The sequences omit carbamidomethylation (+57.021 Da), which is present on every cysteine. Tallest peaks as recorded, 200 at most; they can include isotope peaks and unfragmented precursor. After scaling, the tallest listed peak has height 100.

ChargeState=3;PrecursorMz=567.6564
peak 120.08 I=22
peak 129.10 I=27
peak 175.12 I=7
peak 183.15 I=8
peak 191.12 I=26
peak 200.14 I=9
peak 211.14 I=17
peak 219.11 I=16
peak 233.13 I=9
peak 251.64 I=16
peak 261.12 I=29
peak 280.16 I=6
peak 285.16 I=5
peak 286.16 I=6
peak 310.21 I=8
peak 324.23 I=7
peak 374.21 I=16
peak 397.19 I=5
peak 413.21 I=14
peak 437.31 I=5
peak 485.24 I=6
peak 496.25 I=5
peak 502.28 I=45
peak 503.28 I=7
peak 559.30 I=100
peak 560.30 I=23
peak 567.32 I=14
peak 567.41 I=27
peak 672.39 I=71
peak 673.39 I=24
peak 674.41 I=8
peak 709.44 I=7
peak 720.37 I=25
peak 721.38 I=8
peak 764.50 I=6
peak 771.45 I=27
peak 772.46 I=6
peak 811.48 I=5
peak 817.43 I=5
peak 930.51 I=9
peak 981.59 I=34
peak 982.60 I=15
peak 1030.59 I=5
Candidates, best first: {"AFQPYLPLVIGPVMR": "99%"}
Precursor mass error: -0.6 ppm
Share of listed intensity explained: 79%
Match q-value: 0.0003
Stretches of unproven order: A1-F2, Q3-L6, P12-M14
Fragment annotation:
120.08	immonium F
175.12	y1
183.15	internal LP-28
191.12	a2
211.14	internal LP
219.11	b2
233.13	internal PY-28
251.64	y4(2+)
261.12	internal PY
280.16	y5(2+)
310.21	internal PLV
324.23	internal LPL
374.21	internal PYL
502.28	y4
503.28	y4+i
559.30	y5
560.30	y5+i
672.39	y6
673.39	y6+i
720.37	b6
721.38	b6+i
771.45	y7
772.46	y7+i
817.43	b7
930.51	b8
981.59	y9
982.60	y9+i

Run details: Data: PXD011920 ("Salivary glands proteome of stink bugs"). Recorded for this sample: material: salivary glands (mature females); extract: soluble protein, trypsin digest. Protein cleavage by trypsin. The instrument used was Q Exactive Plus.